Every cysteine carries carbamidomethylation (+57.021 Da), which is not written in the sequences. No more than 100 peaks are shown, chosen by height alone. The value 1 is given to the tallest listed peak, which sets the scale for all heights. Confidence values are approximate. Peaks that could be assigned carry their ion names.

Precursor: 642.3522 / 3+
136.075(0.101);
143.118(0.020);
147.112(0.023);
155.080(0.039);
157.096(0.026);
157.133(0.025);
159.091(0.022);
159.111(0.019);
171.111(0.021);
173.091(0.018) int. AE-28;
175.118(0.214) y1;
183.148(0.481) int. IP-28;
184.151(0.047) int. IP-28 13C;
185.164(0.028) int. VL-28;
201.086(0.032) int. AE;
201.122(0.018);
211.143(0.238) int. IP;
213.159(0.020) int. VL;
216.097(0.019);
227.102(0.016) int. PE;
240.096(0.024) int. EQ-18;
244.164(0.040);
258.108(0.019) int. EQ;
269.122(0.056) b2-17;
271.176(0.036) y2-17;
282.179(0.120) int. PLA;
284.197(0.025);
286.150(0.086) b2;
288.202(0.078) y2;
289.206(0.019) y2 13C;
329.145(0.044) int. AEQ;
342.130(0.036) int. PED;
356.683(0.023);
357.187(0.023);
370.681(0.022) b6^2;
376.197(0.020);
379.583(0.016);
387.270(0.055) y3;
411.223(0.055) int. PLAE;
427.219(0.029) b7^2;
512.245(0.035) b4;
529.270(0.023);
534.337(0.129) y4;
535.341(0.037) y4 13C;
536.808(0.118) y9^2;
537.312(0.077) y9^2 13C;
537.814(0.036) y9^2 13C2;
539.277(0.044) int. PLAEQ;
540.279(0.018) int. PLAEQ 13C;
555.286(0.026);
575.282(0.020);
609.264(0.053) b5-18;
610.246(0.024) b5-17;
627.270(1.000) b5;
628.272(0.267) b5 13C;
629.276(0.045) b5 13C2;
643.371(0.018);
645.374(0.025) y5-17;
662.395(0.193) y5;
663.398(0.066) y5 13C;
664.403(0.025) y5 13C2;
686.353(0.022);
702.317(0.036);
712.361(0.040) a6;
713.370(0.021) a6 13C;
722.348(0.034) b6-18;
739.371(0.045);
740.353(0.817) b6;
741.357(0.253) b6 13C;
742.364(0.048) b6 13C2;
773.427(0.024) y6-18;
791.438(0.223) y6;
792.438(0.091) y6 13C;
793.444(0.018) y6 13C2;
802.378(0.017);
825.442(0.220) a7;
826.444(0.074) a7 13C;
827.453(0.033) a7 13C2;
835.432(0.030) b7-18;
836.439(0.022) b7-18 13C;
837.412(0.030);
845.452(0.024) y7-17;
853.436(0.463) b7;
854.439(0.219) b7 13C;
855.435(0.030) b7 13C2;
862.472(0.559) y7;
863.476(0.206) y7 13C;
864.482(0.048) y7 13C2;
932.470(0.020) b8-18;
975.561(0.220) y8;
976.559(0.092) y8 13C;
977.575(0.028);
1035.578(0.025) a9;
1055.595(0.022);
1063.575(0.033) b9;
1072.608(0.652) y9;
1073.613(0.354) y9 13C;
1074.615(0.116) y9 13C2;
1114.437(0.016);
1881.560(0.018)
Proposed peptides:
* ERPEDIIPLAEQFVLR (99%)
Monoisotopic mass: 1924.0418 Da | Precursor error: -3.7 ppm | Intensity explained: 92% | Bonds covered: 13 of 15 | Protein: Sigma-54 dependent transcriptional regulator (atoC, A0A0K2GEN3) | Protein positions: 317-332 | Protein's organism: Nitrospira moscoviensis

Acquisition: The analysed material came from Nitrospira moscoviensis. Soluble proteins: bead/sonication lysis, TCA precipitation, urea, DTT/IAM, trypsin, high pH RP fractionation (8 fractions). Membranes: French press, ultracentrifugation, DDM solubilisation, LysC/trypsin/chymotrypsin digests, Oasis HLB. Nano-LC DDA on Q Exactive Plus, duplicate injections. Recorded for this sample: run type: fraction series; strain: M-1; genome: NZ_CP011801.1; material: cells; medium: NOB mineral salts medium with nitrite; setting: membrane bioreactor, steady state; extract: soluble protein fraction, high pH reversed-phase fractionated; fraction: high pH fraction 6. The sample was digested using trypsin.